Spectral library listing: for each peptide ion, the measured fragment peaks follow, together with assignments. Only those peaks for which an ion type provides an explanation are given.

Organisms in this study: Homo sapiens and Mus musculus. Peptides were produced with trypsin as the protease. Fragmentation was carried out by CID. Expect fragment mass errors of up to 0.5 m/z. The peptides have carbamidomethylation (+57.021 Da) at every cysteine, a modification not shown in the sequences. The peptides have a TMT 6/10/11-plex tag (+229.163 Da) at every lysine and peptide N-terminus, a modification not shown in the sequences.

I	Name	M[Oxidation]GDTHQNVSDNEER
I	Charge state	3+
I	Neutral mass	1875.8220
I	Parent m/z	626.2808
m/z (Th),Relative,ion
304.3,22.3,y2
458.3,27.3,b6++
515.2,27.9,b7++
547.4,17.8,y4
549.4,68.5,b3
564.8,25.6,b8++
599.4,16.7,b9-H2O++
614.7,12.5,y10++
664.8,100.0,y11++
749.3,33.0,y6
750.4,11.5,y6 iso1
787.6,61.1,b12++ or b5
848.6,7.1,y7
1090.4,16.1,y9
Conf.: 0.99

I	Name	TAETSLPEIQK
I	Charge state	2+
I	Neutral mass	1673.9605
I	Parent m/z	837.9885
m/z (Th),Relative,ion
331.3,12.7,b1
376.3,40.0,y1
402.4,9.8,b2
503.3,9.2,a3
504.3,39.1,y2
531.4,51.3,b3
617.4,36.5,y3
632.3,21.1,b4
701.4,19.4,b5-H2O
719.3,91.3,b5
746.4,7.0,y4
814.4,100.0,b6-H2O
828.9,33.6,prec-H2O++
843.5,68.5,y5
956.7,30.6,y6
1043.6,40.0,y7
1058.4,28.2,b8
1059.4,8.2,b8 iso1
1144.7,47.7,y8
1273.7,15.9,y9
1299.8,17.8,b10
1344.7,15.4,y10
Conf.: 0.99

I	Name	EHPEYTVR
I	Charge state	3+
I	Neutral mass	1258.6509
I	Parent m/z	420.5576
m/z (Th),Relative,ion
175.1,1.1,y1
359.1,5.3,b1
361.9,10.9,b4++
373.9,3.6,y6-H2O++
375.3,2.7,y3
382.9,100.0,y6++
414.7,2.2,prec-H2O+++
468.3,3.5,a2
484.9,3.0,b6-H2O++
496.3,51.1,b2
497.3,10.2,b2 iso1
538.3,15.4,y4
539.3,5.9,y4 iso1
667.3,4.0,y5
668.3,1.4,y5 iso1
Conf.: 0.99

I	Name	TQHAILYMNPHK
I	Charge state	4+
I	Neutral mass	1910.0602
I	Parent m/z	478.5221
m/z (Th),Relative,ion
257.3,11.0,y2++
298.7,59.7,b3++
305.8,15.5,y3++
334.4,83.8,b4++
376.3,16.7,y1
390.8,42.9,b5++
431.3,3.5,a2
447.5,25.9,b6++
459.3,12.1,b2
510.0,33.2,y6++
513.3,10.1,y2
514.1,3.2,y2 iso1
528.7,9.1,b7++
566.3,52.6,y7++
568.3,2.8,a3
596.3,10.2,b3
597.2,3.2,b3 iso1
610.3,14.8,y3
623.0,100.0,y8++
651.3,6.7,b9++
658.8,21.9,y9++
667.4,4.5,b4
Conf.: 0.99

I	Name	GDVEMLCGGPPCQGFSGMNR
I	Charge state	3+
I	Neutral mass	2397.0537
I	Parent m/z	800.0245
m/z (Th),Relative,ion
477.4,11.8,y4
564.2,22.8,y5
577.5,3.4,y10++
617.2,16.2,y11-NH3++ or y11-H2O++
625.9,100.0,y11++
654.5,7.2,y12++
683.1,8.3,y13++
711.2,7.1,y6
761.4,20.4,b5
768.3,19.1,y7
769.2,7.3,y7 iso1
815.9,6.3,b13++
844.4,12.0,b14++
874.7,13.6,b6
878.3,4.1,y8-H2O
1034.5,15.0,b7
1112.6,3.9,b19++
1148.5,57.9,b9
1153.5,6.8,y10
1250.4,10.7,y11
1364.6,4.1,y13
Conf.: 0.99